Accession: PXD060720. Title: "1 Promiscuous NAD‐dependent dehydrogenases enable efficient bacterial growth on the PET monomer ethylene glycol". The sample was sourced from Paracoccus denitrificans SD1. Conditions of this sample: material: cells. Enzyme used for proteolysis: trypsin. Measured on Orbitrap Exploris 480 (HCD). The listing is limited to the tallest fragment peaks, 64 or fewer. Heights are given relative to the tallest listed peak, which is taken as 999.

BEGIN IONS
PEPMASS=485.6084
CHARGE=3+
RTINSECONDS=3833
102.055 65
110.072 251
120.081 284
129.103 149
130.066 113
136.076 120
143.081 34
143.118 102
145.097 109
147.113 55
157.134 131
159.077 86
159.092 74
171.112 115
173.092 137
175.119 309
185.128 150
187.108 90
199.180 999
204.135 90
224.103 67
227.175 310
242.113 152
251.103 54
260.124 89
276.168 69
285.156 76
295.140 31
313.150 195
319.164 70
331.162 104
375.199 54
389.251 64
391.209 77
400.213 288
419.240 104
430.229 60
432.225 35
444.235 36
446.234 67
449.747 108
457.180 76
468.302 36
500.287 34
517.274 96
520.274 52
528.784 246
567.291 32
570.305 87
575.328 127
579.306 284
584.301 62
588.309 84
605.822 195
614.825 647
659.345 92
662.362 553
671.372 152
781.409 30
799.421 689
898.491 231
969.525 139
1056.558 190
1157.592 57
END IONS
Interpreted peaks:
199.180  a2
799.421  y6
614.825  y11 2+
662.362  y5
227.175  b2
175.119  y1
400.213  y6 2+
579.306  y10 2+
110.072  immonium H
528.784  y9 2+
898.491  y7
605.822  y11-H2O 2+
1056.558  y9
242.113  internal-ATS-H2O
671.372  y12 2+
185.128  internal-LA
969.525  y8
173.092  internal-AT
157.134  internal-LA-CO
575.328  y4
171.112  internal-AV
145.097  internal-AT-CO
449.747  y7 2+
331.162  internal-ATSA
143.118  internal-AV-CO
260.124  internal-ATS
570.305  y10-H2O 2+
159.077  internal-SA
391.209  y6-H2O 2+
159.092  immonium W
276.168  y2
389.251  y3
1157.592  y10
520.274  y9-NH3 2+
781.409  y6-H2O
Ranking:
1. ILATSAVHSWLTR (very strong, 99%)
Modifications: none
Precursor error: -0.5 ppm
Intensity explained: 76%
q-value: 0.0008
Protein: Glutamate synthase [NADPH] large chain (Pden_0488, A1AZA6)
Protein's organism: Paracoccus denitrificans
Neutral mass: 1453.803 Da
Termini: one end was not made by the enzyme